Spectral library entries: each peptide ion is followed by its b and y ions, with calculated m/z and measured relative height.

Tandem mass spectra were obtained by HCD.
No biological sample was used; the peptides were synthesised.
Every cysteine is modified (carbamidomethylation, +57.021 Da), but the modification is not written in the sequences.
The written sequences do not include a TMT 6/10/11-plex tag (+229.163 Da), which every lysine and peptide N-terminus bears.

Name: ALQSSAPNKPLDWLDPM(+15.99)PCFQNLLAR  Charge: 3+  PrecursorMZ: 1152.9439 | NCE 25
840.988(44) b12²⁺
990.570(11) b14²⁺
1048.083(100) b15²⁺
1362.666(33) y11

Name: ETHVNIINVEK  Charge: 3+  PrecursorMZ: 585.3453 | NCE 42
299.163(58) b3²⁺
348.698(25) b4²⁺
359.213(7) b1
376.276(21) y1
405.719(100) b5²⁺
460.260(20) b2
462.261(10) b6²⁺
505.318(25) y2
597.319(50) b3
604.387(14) y3
696.388(7) b4
718.430(22) y4
810.431(7) b5
831.514(8) y5
923.515(1) b6
944.598(1) y6

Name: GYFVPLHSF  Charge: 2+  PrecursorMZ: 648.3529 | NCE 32
166.086(1) y1
253.118(4) y2
287.192(2) b1
390.177(22) y3
450.255(7) b2
503.261(1) y4
522.297(14) b7²⁺
565.813(13) b8²⁺
597.323(37) b3
600.314(9) y5
696.392(100) b4
793.445(11) b5
906.529(80) b6

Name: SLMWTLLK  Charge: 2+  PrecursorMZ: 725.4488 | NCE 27
317.202(40) b1
376.276(92) y1
430.286(58) b2
489.360(63) y2
561.327(100) b3
602.444(38) y3
703.492(81) y4
747.406(51) b4
848.454(33) b5
889.571(81) y5
961.538(39) b6
1020.611(45) y6
1074.622(35) b7
1133.695(23) y7

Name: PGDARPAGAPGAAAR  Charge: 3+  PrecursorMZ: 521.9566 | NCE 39
175.119(15) y1
271.656(5) y6²⁺
363.708(12) b5²⁺
384.244(1) b2
419.730(3) y10²⁺
445.252(3) y5
476.264(1) b8²⁺
497.781(4) y11²⁺
499.271(51) b3
511.783(4) b9²⁺
533.299(100) y12²⁺
542.305(14) y6
570.308(3) b4
588.820(8) b11²⁺
590.813(2) y13²⁺
613.342(2) y7
624.338(12) b12²⁺
659.857(14) b13²⁺
670.363(5) y8
695.375(7) b14²⁺
741.400(3) y9
838.453(22) y10

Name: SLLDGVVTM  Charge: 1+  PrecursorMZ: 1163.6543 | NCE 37
251.106(2) y2
317.202(39) b1
430.286(51) b2
543.370(26) b3
658.397(100) b4
715.419(97) b5
814.487(48) b6
913.556(15) b7
1014.603(3) b8

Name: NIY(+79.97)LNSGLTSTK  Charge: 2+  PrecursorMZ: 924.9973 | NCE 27
344.213(100) b1
376.276(90) y1
457.297(76) b2
477.323(41) y2
564.355(54) y3
665.403(56) y4
700.327(37) b3
778.487(12) y5
813.411(32) b4
835.509(30) y6
922.541(32) y7
927.454(32) b5
1036.584(27) y8
1071.507(6) b7
1149.668(22) y9
1184.591(20) b8
1392.697(29) y10
1473.719(5) b11
1505.781(19) y11

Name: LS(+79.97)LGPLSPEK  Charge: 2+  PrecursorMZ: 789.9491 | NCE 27
343.254(47) b1
376.276(59) y1
510.253(34) b2
602.371(100) y3
623.337(28) b3
680.358(59) b4
689.403(55) y4
890.495(22) b6
899.540(59) y6
956.561(61) y7
977.527(11) b7
1069.646(40) y8
1203.622(13) b9
1236.644(4) y9

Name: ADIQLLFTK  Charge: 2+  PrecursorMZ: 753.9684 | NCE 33
301.207(23) b1
376.276(42) y1
416.234(100) b2
477.323(44) y2
529.318(34) b3
624.392(60) y3
657.377(48) b4
737.476(49) y4
770.461(53) b5
850.560(27) y5
883.545(42) b6
978.619(25) y6
1030.613(18) b7
1091.703(32) y7
1131.661(10) b8
1206.729(11) y8

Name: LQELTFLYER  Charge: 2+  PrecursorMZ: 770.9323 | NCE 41
175.119(100) y1
304.162(12) y2
343.254(50) b1
467.225(12) y3
471.313(38) b2
580.309(11) y4
600.355(72) b3
713.440(40) b4
727.377(11) y5
814.487(55) b5
828.425(10) y6
941.509(15) y7
961.556(22) b6
1070.552(8) y8
1074.640(8) b7
1198.610(11) y9

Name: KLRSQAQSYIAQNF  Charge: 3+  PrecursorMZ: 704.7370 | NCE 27
166.086(13) y1
280.129(33) y2
408.188(6) y3
479.225(4) y4
571.874(1) b6²⁺
587.428(1) b1
635.903(9) b7²⁺
679.419(19) b8²⁺
760.951(88) b9²⁺
817.493(100) b10²⁺
853.012(88) b11²⁺
917.041(59) b12²⁺
974.062(10) b13²⁺

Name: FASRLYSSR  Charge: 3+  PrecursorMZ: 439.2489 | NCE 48
175.119(100) y1
262.151(16) y2
346.208(28) b4²⁺
349.183(36) y3
377.239(69) b1
402.750(3) b5²⁺
448.276(45) b2
512.246(34) y4
535.308(20) b3
625.330(18) y5

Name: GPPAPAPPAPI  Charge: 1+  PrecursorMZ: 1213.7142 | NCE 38
229.155(39) y2
287.192(41) b1
300.192(4) y3
384.244(33) b2
397.245(10) y4
481.297(6) b3
494.297(100) y5
552.334(70) b4
649.387(10) b5
662.387(2) y7
720.424(45) b6
817.477(2) b7
830.477(2) y9
927.530(7) y10
985.567(3) b9

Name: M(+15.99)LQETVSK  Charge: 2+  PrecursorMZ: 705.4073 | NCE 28
376.276(58) y1
377.206(86) b1
463.308(100) y2
490.290(45) b2
562.376(36) y3
618.348(31) b3
663.424(87) y4
747.391(28) b4
792.466(53) y5
848.439(11) b5
920.525(38) y6
947.507(13) b6
1033.609(39) y7